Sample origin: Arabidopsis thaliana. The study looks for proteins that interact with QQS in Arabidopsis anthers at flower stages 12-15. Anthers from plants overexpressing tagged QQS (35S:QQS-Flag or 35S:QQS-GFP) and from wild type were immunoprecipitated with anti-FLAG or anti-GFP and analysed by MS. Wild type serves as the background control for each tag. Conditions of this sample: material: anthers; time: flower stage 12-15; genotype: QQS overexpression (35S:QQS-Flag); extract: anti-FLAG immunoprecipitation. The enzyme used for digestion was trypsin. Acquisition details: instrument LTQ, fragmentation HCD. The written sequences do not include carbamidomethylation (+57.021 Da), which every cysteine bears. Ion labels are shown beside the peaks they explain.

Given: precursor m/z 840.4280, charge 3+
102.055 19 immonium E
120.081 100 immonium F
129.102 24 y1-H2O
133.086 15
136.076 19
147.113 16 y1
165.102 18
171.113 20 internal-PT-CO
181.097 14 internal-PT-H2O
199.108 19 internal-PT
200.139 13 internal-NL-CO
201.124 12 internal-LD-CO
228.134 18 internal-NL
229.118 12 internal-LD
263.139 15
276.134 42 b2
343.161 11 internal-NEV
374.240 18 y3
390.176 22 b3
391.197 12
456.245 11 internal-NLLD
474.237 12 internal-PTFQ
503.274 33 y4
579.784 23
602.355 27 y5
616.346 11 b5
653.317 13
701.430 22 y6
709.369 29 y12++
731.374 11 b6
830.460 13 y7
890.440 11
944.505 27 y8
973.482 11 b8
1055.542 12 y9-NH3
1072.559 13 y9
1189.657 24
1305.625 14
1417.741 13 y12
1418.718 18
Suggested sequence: FQNLLDLEEPTFQNEVVENLK
Confidence: 99%
Mods: none | Elemental formula: C113H175N27O38 | Error: +1.2 ppm | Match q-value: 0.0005 | Precursor neutral mass: 2518.262 Da | Order not fixed by the main ion series: F1-Q2, L7-E8, P10-F12, N19-L20